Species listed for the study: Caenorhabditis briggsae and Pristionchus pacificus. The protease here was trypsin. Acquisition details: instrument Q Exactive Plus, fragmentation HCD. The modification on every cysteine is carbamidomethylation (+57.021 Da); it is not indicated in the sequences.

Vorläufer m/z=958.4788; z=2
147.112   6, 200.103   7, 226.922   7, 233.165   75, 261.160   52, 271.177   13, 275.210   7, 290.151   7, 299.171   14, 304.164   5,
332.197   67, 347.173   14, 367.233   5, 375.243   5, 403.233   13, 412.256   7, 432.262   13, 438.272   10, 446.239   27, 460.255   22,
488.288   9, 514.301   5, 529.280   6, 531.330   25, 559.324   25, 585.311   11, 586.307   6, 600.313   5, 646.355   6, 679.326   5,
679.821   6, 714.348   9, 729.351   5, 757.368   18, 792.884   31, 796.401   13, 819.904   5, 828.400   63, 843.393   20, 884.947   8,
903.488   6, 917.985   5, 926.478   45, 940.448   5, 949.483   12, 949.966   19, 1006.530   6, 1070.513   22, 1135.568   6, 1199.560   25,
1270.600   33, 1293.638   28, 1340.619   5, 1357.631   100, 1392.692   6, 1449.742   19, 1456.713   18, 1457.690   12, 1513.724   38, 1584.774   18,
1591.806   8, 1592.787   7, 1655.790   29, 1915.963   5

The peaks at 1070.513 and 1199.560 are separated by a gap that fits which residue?
Gap of 129.047 observed, consistent with residue mass 129.043 for glutamate (E).

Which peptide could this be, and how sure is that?
- FIAAGVSAENIEEM[Oxidation]YKK | confident

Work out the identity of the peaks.
147.11 (y1); 200.10 (int AAG); 233.17 (a2); 261.16 (b2); 275.21 (y2); 299.17 (int AAGV); 332.20 (b3); 403.23 (b4); 432.26 (a5); 438.27 (y3); 460.26 (b5); 531.33 (a6); 559.32 (b6); 585.31 (y4); 646.36 (b7); 679.33 (y11++); 714.35 (y5); 757.37 (y13++); 792.88 (y14++); 796.40 (y15-CH4SO++); 828.40 (y15++); 843.39 (y6); 884.95 (y16++); 926.48 (precursor-CH4SO++); 949.48 (precursor-H2O++); 949.97 (precursor-NH3++); 1070.51 (y8); 1135.57 (y9-CH4SO); 1199.56 (y9); 1270.60 (y10); 1293.64 (y11-CH4SO); 1340.62 (y11-NH3); 1357.63 (y11); 1456.71 (y12); 1513.72 (y13); 1584.77 (y14); 1591.81 (y15-CH4SO); 1655.79 (y15)